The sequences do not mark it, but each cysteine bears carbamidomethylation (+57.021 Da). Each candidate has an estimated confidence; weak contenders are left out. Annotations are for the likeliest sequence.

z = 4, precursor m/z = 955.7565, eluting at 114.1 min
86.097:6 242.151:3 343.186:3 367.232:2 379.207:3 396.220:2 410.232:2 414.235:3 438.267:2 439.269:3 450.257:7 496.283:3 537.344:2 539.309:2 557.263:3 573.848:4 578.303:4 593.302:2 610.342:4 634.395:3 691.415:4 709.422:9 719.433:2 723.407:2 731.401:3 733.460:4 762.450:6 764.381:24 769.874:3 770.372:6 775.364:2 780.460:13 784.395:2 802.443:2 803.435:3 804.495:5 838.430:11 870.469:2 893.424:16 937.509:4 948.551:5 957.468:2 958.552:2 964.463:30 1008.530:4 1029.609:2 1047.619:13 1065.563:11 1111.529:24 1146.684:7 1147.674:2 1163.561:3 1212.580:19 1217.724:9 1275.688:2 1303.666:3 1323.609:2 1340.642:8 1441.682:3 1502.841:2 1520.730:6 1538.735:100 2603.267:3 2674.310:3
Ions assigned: 379.21 -> y3 +GFR, 578.30 -> y5 +QA, 764.38 -> y6 +W, 893.42 -> y7 +E, 964.46 -> y8 +A, 1111.53 -> y9 +F, 1212.58 -> y10 +T, 1340.64 -> y11 +Q, 1441.68 -> y12 +T, 1538.74 -> y13 +P, 769.87 -> y13++, 242.15 -> b2 +LQ, 414.24 -> b4 +TA, 1323.61 -> y11-NH3, 1520.73 -> y13-H2O, 396.22 -> b4-H2O, 367.23 -> int(PAVV), 438.27 -> int(PAVVA), 86.10 -> Imm-L/I
Putative peptide: LQTAPAIAPAVVAPLAVDNLDIQPTQTFAEWQAGFR
Certainty: 90%
PTMs: none | Formula: C175H271N45O51 | Precursor mass error: -0.7 ppm | Backbone bonds with an ion: 12 of 35 | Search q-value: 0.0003 | Observed mass: 3818.997 Da

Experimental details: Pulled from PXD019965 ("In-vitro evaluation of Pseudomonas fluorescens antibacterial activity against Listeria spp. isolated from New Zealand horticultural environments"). Sample: Pseudomonas fluorescens. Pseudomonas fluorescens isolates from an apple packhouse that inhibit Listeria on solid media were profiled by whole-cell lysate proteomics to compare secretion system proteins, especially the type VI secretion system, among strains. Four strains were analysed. Recorded for this sample: material: cells; medium: BHI broth; time: 24 h growth; extract: whole-cell lysate, tryptic digest. The proteins were cleaved with trypsin. The spectra were recorded on TripleTOF 6600.